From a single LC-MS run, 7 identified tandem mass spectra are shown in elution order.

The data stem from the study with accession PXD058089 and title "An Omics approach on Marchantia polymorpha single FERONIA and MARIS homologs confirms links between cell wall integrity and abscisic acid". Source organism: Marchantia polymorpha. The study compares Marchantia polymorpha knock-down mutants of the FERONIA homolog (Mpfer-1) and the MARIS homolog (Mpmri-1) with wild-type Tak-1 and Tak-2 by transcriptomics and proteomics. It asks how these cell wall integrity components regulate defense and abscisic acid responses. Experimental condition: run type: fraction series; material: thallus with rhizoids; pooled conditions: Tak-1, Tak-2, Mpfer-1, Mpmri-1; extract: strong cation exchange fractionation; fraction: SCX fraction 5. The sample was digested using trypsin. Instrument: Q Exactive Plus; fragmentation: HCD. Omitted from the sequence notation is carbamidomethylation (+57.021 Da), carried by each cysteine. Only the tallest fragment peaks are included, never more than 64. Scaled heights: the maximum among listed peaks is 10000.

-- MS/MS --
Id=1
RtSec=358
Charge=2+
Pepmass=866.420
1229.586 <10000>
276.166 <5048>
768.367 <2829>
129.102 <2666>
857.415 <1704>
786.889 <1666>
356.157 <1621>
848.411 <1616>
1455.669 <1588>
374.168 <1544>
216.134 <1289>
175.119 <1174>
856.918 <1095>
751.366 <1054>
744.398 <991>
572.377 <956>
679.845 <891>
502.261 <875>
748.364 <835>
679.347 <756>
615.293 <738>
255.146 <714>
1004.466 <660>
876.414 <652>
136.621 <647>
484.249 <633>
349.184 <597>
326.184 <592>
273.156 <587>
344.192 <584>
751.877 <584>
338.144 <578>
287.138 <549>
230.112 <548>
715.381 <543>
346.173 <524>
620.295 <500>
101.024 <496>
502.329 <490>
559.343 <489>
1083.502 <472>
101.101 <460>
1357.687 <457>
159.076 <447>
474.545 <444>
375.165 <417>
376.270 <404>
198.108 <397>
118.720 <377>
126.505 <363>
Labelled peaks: 159.076 = b2 | 175.119 = y1 | 216.134 = int. SK | 230.112 = b3 | 255.146 = int. GSK-H2O | 273.156 = int. GSK | 276.166 = y2 | 287.138 = b4 | 344.192 = int. AGSK | 346.173 = a5 | 356.157 = b5-H2O | 374.168 = b5 | 484.249 = b6-H2O | 502.261 = b6 | 615.293 = y10^2 | 620.295 = y5 | 679.347 = y11^2 | 679.845 = y11^2 M+1 | 748.364 = y6 | 751.366 = y13^2 | 786.889 = y14^2 | 856.918 = precursor-H2O^2 | 857.415 = precursor-NH3^2 | 876.414 = y7 | 1004.466 = y8 | 1229.586 = y10 | 1357.687 = y11 | 1455.669 = b14
Top candidate: SAAGSKPQQQQQTDTR selected as M+1
Est. probability: 90%
Modifications: none

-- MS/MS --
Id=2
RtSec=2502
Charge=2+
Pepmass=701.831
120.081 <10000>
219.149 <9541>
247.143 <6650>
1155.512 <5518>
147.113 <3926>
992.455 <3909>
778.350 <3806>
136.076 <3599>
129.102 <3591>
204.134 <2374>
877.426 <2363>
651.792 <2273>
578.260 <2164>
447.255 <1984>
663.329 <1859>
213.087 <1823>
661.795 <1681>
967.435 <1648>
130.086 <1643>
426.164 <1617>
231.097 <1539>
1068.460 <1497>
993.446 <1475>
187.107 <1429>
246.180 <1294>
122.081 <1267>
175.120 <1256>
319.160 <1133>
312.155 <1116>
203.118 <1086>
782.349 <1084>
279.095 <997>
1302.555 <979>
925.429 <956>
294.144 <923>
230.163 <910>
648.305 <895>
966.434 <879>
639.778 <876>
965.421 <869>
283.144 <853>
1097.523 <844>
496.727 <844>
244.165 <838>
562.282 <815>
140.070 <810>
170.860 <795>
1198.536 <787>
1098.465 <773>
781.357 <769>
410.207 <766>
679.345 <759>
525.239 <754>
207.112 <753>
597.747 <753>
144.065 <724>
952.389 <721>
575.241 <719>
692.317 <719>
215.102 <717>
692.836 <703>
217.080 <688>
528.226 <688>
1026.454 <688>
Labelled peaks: 120.081 = imm F | 129.102 = y1-H2O | 130.086 = y1-NH3 | 136.076 = imm Y | 147.113 = y1 | 187.107 = y2-NH3 | 204.134 = y2 | 215.102 = int. DV | 217.080 = int. DT | 219.149 = a2 | 247.143 = b2 | 279.095 = int. YD | 319.160 = y3 | 410.207 = b3 | 426.164 = int. FYD | 447.255 = y4 | 496.727 = y9^2 | 525.239 = b4 | 562.282 = y5 | 578.260 = y10^2 | 651.792 = y11^2 | 663.329 = y6 | 692.317 = precursor-H2O^2 | 778.350 = y7 | 877.426 = y8 | 992.455 = y9 | 1155.512 = y10 | 1198.536 = b10
Top candidate: VFYDVDTDKDGK selected as M+1
Est. probability: 99%
Modifications: none

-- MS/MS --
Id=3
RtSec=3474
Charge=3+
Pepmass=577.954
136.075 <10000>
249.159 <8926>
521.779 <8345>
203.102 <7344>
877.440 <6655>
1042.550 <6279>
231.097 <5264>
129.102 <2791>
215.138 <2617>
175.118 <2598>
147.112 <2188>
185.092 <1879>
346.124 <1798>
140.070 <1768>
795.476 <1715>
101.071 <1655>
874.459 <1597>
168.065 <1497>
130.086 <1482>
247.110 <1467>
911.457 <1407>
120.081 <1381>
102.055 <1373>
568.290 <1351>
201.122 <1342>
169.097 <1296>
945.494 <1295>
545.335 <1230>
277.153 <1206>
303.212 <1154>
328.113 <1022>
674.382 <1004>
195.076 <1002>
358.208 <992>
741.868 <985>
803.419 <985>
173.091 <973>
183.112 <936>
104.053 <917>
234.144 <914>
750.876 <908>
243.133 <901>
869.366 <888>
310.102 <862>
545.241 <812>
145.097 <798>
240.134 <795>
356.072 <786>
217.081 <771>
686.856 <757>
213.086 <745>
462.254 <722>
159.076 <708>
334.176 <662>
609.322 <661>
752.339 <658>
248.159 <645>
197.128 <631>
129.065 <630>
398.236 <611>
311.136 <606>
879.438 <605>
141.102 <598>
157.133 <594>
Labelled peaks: 102.055 = imm E | 175.118 = y1 | 203.102 = a2 | 213.086 = b2-H2O | 231.097 = b2 | 240.134 = int. PAA | 303.212 = y2 | 328.113 = int. ETD-H2O | 346.124 = int. ETD | 521.779 = y9^2 | 545.335 = y4 | 674.382 = y5 | 741.868 = y13-H2O^2 | 750.876 = y13^2 | 803.419 = y6 | 874.459 = y7 | 945.494 = y8 | 1042.550 = y9
Top candidate: TEETDLPAAEELEKR selected as M+1
Est. probability: 99%
Modifications: none | Protein match: ACB domain-containing protein (AXG93_2024s1020, A0A176VJE2)

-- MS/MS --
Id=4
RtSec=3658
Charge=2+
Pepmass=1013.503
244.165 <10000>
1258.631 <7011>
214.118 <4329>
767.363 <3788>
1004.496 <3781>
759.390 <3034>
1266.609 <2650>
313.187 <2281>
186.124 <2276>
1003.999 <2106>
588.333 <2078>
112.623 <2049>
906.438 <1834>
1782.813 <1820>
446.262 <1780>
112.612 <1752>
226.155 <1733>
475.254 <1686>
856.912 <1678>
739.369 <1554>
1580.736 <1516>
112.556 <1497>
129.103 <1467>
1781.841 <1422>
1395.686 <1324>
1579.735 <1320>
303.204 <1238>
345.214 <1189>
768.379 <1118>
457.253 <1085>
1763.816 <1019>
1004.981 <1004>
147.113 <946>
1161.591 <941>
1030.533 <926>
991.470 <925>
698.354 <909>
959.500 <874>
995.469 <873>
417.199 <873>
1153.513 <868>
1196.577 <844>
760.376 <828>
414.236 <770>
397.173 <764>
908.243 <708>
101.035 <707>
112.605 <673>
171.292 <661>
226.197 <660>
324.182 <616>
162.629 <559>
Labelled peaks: 129.103 = y1-H2O | 147.113 = y1 | 186.124 = a2 | 214.118 = b2 | 226.155 = y2-H2O | 244.165 = y2 | 313.187 = b3 | 345.214 = y3 | 414.236 = b4 | 417.199 = int. VTTD | 446.262 = y4 | 698.354 = y13^2 | 739.369 = a7 | 759.390 = y7 | 767.363 = b7 | 856.912 = y16^2 | 906.438 = y17^2 | 959.500 = y9 | 995.469 = b9 | 1003.999 = precursor-H2O^2 | 1004.496 = precursor-NH3^2 | 1030.533 = y10 | 1153.513 = b11 | 1161.591 = y11 | 1258.631 = y12 | 1266.609 = b12 | 1395.686 = y13 | 1579.735 = b15 | 1580.736 = b15 M+1 | 1763.816 = b17-H2O | 1781.841 = b17
Top candidate: NVVTTDHPMASLPTDTTPK selected as M+1
Est. probability: 99%
Modifications: none

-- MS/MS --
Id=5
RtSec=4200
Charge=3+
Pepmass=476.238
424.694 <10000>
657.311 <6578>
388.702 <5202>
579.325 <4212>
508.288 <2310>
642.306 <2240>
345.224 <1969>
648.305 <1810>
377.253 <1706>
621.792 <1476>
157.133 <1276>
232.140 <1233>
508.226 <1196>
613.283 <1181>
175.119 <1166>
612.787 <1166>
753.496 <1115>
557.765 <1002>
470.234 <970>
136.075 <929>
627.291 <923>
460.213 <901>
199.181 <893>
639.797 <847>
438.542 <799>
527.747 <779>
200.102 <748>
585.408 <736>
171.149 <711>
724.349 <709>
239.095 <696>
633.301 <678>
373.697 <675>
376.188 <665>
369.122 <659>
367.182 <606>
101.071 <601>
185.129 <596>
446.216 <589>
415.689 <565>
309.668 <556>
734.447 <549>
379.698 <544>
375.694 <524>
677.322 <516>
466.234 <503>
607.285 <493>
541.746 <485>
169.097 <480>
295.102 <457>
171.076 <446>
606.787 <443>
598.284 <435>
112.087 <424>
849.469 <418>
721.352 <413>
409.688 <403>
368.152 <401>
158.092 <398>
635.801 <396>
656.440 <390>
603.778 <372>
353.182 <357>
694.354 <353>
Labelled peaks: 101.071 = imm Q | 112.087 = imm R-NH3 | 136.075 = imm Y | 157.133 = a2 | 158.092 = y1-NH3 | 175.119 = y1 | 185.129 = b2 | 232.140 = y2 | 345.224 = y3 | 438.542 = y12^3 | 470.234 = precursor-H2O^3 | 508.226 = y9^2 | 508.288 = y4 | 557.765 = y10^2 | 579.325 = y5 | 612.787 = y11-H2O^2 | 613.283 = y11-NH3^2 | 621.792 = y11^2 | 648.305 = y12-H2O^2 | 657.311 = y12^2
Top candidate: IAQVPVSDAYLGR, carrying a calcium ion in place of two protons (+37.947 Da) at an undetermined site
Est. probability: 90%
Protein match: ATP synthase subunit alpha, chloroplastic (atpA, A0A2Z6DT34)

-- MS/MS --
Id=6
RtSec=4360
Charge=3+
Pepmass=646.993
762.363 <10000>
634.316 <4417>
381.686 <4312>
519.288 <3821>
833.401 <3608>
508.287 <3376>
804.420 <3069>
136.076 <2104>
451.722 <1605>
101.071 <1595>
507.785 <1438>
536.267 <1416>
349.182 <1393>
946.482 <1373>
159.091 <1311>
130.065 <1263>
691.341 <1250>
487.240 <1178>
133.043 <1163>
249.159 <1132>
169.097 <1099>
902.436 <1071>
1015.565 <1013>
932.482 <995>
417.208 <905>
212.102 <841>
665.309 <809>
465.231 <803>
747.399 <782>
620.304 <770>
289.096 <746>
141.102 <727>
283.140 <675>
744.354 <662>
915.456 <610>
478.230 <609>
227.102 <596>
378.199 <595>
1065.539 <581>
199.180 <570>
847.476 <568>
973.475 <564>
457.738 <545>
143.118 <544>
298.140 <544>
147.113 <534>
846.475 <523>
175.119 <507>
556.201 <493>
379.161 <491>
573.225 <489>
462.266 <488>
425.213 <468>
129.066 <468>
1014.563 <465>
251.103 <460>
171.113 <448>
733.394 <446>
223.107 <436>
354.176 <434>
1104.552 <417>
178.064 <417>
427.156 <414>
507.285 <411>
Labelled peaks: 101.071 = imm Q | 136.076 = imm Y | 141.102 = int. AP-CO | 143.118 = int. VA-CO | 147.113 = y1 | 169.097 = int. AP | 171.113 = int. VA | 223.107 = a2 | 227.102 = int. PE | 251.103 = b2 | 298.140 = int. APE | 378.199 = y4 | 379.161 = b3 | 381.686 = y8^2 | 417.208 = y9^2 | 465.231 = y5 | 478.230 = b4 | 536.267 = y6 | 620.304 = b6 | 665.309 = y7 | 691.341 = b7 | 902.436 = b10-H2O | 946.482 = y10 | 973.475 = b11-H2O
Top candidate: YSQVAAAAASALAPEASSSGK selected as M+2
Est. probability: 99%
Modifications: none | Protein match: CS domain-containing protein (AXG93_4697s1080, A0A176VQ92)

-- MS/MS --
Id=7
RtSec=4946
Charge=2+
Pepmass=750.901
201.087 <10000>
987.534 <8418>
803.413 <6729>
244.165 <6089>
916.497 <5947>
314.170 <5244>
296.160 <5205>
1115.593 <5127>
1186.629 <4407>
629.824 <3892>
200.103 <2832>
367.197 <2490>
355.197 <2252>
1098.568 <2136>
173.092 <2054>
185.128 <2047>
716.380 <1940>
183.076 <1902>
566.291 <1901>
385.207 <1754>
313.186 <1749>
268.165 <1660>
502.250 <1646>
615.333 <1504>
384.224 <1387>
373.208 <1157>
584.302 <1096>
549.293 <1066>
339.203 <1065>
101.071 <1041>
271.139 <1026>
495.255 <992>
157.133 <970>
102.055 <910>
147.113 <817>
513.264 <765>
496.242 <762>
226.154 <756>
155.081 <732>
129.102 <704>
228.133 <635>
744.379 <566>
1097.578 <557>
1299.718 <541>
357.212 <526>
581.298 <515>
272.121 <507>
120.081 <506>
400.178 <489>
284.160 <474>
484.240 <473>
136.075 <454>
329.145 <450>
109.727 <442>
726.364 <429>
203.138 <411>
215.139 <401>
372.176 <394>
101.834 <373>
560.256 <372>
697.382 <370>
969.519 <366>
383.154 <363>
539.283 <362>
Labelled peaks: 101.071 = imm Q | 102.055 = a1 | 129.102 = y1-H2O | 147.113 = y1 | 157.133 = int. AL-CO | 173.092 = a2 | 183.076 = b2-H2O | 185.128 = int. AL | 200.103 = int. AQ | 201.087 = b2 | 215.139 = int. TL | 226.154 = y2-H2O | 244.165 = y2 | 271.139 = int. AQA | 296.160 = b3-H2O | 313.186 = int. LAQ | 314.170 = b3 | 355.197 = y3-H2O | 357.212 = a4 | 367.197 = b4-H2O | 372.176 = int. LEE | 373.208 = y3 | 384.224 = int. ALAQ | 385.207 = b4 | 484.240 = y4-H2O | 495.255 = b5-H2O | 496.242 = b5-NH3 | 502.250 = y4 | 513.264 = b5 | 549.293 = y10-H2O^2 | 566.291 = b6-H2O | 584.302 = b6 | 615.333 = y5 | 697.382 = b7 | 716.380 = y6 | 803.413 = y7 | 916.497 = y8 | 969.519 = y9-H2O | 987.534 = y9 | 1097.578 = y10-H2O | 1098.568 = y10-NH3 | 1115.593 = y10 | 1186.629 = y11 | 1299.718 = y12
Top candidate: EALAQALSTLEEPK selected as M+1
Est. probability: 99%
Modifications: none